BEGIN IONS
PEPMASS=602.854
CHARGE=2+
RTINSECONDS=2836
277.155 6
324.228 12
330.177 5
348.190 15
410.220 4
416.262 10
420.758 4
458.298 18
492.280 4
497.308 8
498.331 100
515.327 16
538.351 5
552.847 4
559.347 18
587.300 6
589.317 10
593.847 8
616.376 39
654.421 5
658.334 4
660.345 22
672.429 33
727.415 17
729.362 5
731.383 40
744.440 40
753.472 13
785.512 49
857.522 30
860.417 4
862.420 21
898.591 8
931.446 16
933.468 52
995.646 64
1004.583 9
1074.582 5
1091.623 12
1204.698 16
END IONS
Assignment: ISFLQTVLQR
Estimated confidence: firm, 99%
PTMs: none | Formula: C55H93N15O15 | Monoisotopic mass: 1203.6976 Da | Share of listed intensity explained: 30% | Precursor neutral mass: 1203.693 Da | Order not shown by the fragments: L8-R10
Matched peaks:
| m/z | ion |
|---|---|
| 330.177 | b3-H2O |
| 348.190 | b3 |
| 416.262 | y3 |
| 420.758 | y7-NH3++ |
| 515.327 | y4 |
| 593.847 | parent-H2O++ |
| 616.376 | y5 |
| 727.415 | y6-NH3 |
| 744.440 | y6 |
| 857.522 | y7 |
| 1004.583 | y8 |
| 1074.582 | y9-NH3 |
| 1091.623 | y9 |
| 1204.698 | parent |

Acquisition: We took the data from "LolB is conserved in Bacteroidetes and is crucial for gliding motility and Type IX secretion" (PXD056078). Species sampled: Flavobacterium johnsoniae. Peptides were generated by digestion with trypsin. Run on timsTOF Pro.